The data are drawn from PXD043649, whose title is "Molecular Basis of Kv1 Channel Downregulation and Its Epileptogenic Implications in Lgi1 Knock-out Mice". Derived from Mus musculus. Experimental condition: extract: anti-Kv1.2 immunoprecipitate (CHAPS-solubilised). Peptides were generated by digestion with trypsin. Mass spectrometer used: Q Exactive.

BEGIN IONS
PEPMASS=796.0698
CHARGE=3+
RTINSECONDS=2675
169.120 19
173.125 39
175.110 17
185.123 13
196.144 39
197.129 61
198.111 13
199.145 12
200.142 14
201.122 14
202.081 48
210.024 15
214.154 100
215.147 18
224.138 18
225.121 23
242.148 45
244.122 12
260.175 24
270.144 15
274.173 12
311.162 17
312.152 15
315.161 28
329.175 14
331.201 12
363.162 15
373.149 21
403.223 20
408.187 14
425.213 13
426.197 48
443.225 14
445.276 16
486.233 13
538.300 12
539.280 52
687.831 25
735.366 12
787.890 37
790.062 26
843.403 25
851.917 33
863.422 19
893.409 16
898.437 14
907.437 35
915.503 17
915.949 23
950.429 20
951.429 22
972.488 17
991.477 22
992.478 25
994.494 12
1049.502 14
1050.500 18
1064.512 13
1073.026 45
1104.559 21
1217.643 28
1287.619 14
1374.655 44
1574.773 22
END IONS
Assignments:
| m/z | ion |
|---|---|
| 445.28 | y4 |
| 915.50 | y8 |
| 1287.62 | y11 +DAE[+57.0215] |
| 1374.66 | y12 +S |
| 687.83 | y12++ |
| 1574.77 | y14 +SI |
| 787.89 | y14++ |
| 851.92 | y15++ +Q |
| 915.95 | y16++ +Q |
| 972.49 | y17++ +L |
| 1073.03 | y19++ +SN |
| 242.15 | b2 +QI |
| 443.23 | b4 +SN |
| 735.37 | y13-H2O++ |
| 843.40 | y15-NH3++ |
| 907.44 | y16-NH3++ |
| 1064.51 | y19-NH3++ |
| 224.14 | b2-H2O |
| 225.12 | b2-NH3 |
| 312.15 | b3-NH3 |
| 425.21 | b4-H2O |
| 426.20 | b4-NH3 |
| 538.30 | b5-H2O |
| 539.28 | b5-NH3 |
| 898.44 | b16-NH3++ |
| 214.15 | a2 |
| 790.06 | precursor-H2O+++ |
| 201.12 | IS internal |
| 202.08 | SN internal |
Putative IDs: {"QISNLQQSISDAE[+57.0215]QRGENALK": "doubtful", "QISNLQQSISD[+57.0215]AEQRGENALK": "doubtful"}
These differ only in where the modification sits.